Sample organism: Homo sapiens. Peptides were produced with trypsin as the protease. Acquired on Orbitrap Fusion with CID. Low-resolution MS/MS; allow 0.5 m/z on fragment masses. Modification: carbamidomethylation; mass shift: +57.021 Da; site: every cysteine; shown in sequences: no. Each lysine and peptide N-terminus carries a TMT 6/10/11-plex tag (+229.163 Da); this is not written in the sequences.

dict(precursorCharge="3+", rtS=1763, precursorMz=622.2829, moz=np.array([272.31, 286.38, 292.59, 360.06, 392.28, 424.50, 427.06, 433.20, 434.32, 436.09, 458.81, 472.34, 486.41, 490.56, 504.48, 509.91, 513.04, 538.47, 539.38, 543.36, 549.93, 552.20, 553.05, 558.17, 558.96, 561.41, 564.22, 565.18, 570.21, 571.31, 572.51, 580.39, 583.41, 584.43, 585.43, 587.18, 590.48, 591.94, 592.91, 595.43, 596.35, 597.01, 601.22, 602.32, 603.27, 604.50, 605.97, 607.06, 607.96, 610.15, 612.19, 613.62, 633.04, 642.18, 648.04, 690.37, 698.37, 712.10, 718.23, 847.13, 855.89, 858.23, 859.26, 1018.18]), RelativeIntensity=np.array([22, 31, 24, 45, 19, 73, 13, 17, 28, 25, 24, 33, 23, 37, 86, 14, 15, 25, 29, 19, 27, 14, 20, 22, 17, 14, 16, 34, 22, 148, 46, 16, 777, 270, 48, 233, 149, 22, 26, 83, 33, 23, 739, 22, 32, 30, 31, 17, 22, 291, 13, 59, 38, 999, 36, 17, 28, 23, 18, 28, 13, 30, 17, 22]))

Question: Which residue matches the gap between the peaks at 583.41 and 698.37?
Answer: With a residue mass of 115.03, aspartate (D) matches the gap of 114.96.

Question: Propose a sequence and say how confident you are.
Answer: GFHM(+15.99)ECCDPPLTR
P(correct): 99%

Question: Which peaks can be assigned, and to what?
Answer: 434.32: b2, 486.41: y4, 504.48: b6²⁺, 571.31: b3, 572.51: b3 iso1, 583.41: y5, 642.18: b8²⁺, 648.04: y10²⁺, 698.37: y6